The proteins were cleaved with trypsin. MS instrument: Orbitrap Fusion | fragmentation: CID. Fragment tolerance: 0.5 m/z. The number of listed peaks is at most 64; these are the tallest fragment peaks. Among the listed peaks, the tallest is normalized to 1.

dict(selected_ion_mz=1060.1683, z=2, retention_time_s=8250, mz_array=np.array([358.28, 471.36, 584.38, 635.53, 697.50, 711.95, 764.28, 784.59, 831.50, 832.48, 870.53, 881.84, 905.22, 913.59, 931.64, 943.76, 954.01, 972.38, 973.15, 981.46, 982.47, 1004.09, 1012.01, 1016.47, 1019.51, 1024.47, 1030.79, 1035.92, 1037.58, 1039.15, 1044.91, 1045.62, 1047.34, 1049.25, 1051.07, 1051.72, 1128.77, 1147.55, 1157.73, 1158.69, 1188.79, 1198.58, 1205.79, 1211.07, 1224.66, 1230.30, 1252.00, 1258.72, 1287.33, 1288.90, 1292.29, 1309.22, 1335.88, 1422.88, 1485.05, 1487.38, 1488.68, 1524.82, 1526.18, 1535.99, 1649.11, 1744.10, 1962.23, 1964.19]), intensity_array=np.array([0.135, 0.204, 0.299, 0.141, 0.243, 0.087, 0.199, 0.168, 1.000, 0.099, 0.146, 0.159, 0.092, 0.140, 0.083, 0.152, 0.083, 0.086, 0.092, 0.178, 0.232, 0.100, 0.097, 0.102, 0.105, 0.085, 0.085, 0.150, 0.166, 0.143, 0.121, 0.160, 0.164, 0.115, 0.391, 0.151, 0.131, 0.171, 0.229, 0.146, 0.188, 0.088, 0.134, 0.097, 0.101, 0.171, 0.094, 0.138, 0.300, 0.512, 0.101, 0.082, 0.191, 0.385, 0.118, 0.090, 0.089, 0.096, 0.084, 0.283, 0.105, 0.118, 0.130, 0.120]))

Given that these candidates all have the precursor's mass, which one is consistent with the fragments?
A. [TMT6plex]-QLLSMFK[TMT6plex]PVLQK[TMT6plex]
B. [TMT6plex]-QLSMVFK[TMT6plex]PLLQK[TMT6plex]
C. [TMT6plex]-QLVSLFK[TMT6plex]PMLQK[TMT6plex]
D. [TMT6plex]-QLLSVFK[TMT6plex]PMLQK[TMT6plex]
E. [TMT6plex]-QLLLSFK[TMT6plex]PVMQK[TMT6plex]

It's E: [TMT6plex]-QLLLSFK[TMT6plex]PVMQK[TMT6plex].

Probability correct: 99%
Identified fragments: 635.53 (y3) | 831.50 (y5) | 1188.79 (y6) | 1335.88 (y7) | 1422.88 (y8) | 711.95 (y8^2) | 1535.99 (y9) | 1649.11 (y10) | 881.84 (y11^2) | 358.28 (b1) | 471.36 (b2) | 584.38 (b3) | 697.50 (b4) | 784.59 (b5) | 931.64 (b6) | 1288.90 (b7) | 1485.05 (b9) | 1744.10 (b11) | 913.59 (b6-18) | 1051.07 (p-18^2) | 832.48 (y5 M+1)